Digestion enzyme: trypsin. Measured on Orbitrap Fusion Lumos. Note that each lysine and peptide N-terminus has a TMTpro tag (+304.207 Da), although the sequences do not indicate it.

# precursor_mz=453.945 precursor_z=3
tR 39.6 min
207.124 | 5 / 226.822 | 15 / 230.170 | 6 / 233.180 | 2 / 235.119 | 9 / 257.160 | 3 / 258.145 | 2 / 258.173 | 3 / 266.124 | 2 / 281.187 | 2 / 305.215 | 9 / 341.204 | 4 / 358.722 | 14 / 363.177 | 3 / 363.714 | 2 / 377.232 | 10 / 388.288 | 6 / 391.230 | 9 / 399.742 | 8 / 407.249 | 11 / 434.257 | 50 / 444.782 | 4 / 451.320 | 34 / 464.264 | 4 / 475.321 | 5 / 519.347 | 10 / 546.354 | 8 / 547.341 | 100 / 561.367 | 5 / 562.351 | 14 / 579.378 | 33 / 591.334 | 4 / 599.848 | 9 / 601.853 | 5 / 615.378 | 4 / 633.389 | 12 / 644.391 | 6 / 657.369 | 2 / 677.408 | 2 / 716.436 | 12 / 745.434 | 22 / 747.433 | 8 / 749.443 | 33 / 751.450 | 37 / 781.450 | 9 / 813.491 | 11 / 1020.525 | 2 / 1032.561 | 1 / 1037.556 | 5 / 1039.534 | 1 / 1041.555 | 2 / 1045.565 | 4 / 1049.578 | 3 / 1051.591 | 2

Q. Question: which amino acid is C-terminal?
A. Lysine (K)

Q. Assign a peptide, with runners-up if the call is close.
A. ELPHGAK
Probability correct: 95%

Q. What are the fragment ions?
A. 207.124: int PH-28, 235.119: int PH, 266.124: int HGA, 305.215: tag ion, 358.722: y4(2+), 363.177: int PHGA, 391.230: b4(2+), 407.249: y5(2+), 434.257: b1, 451.320: y1, 519.347: a2, 547.341: b2, 561.367: y3-18, 562.351: y3-17, 579.378: y3, 644.391: b3, 716.436: y4, 781.450: b4, 813.491: y5

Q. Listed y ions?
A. y1, y3, y4 and y5.

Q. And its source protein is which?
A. ABC-type transporter, ATPase component (Bd3569, Q6MHH5), residues 22 to 28.

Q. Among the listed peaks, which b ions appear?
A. b1, b2, b3 and b4.

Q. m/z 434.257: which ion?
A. The identity of the m/z 434.257 peak is b1: the first residue (E), charge 1+.